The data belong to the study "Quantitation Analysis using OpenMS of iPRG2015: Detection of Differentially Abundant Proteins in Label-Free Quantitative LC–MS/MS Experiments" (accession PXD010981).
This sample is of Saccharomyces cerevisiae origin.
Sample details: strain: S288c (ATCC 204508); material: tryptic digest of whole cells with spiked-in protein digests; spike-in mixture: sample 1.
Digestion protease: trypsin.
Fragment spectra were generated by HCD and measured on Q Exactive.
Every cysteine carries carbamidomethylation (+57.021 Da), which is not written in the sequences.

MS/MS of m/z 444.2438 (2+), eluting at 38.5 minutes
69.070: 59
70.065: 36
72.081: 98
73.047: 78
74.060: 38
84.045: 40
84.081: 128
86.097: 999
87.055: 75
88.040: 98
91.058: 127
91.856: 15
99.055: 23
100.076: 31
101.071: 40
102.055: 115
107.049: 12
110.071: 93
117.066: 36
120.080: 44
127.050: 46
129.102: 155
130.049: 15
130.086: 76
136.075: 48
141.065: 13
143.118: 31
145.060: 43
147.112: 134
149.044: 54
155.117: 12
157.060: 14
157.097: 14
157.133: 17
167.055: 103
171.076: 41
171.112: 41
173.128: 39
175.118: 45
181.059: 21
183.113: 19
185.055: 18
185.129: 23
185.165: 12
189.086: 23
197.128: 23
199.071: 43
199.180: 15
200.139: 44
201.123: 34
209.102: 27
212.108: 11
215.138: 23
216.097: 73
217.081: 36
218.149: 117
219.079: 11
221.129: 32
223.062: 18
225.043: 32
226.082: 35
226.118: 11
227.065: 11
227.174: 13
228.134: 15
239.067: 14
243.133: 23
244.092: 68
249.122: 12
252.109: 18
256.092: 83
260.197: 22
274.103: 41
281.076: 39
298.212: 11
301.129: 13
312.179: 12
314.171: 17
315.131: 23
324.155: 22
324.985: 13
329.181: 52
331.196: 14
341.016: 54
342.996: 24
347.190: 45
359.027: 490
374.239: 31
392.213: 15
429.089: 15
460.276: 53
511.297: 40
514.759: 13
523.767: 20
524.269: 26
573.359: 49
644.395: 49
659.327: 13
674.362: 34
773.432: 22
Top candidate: NEALLEAK [0.99]
Chemical formula: C38H66N10O14; Calculated monoisotopic mass: 886.4760 Da; Matched intensity: 46%; Protein match: Shuttling pre-60S factor ECM1 (ECM1, P39715); Location: 71-78; Precursor neutral mass: 886.473 Da; Residues the ladder does not order: none
Peak assignments:
- 86.097: imm L/I
- 129.102: y1-H2O+
- 147.112: y1+
- 84.081: imm K-NH3
- 218.149: y2+
- 102.055: imm E
- 130.086: y1-NH3+
- 87.055: a1+
- 216.097: a2+
- 244.092: b2+
- 460.276: y4+
- 329.181: y3-H2O+
- 573.359: y5+
- 644.395: y6+
- 347.190: y3+
- 200.139: y2-H2O+
- 84.045: imm E-H2O
- 226.082: b2-H2O+
- 201.123: y2-NH3+
- 524.269: b5-NH3+
- 315.131: b3+
- 773.432: y7+
- 314.171: internal EAL
- 298.212: internal ALL
- 227.065: b2-NH3+